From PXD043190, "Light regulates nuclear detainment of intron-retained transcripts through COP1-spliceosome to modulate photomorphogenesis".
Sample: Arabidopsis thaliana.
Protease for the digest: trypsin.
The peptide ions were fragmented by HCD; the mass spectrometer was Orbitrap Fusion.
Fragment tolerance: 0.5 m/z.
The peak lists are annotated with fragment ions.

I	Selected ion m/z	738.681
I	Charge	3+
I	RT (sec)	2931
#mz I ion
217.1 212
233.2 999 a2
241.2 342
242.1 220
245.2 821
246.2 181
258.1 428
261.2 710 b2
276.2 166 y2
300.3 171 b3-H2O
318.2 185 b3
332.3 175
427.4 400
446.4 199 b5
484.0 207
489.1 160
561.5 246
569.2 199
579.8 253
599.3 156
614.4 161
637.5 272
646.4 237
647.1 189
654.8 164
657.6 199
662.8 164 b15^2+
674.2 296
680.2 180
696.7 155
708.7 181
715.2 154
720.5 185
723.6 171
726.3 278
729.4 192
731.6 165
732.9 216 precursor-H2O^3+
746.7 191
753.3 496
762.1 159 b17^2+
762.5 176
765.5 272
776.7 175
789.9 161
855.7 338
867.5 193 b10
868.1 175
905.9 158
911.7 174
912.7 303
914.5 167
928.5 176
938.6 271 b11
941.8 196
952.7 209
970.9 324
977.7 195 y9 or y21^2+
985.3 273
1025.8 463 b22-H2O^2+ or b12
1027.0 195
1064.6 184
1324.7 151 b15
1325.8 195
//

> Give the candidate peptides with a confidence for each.
IFGAGGGLGHASPDSPTLDTSEQ (confidence 99%)

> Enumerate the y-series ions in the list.
y2.

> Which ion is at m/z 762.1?
That peak, m/z 762.1, is b17^2+: the first 17 residues (IFGAGGGLGHASPDSPT), charge 2+.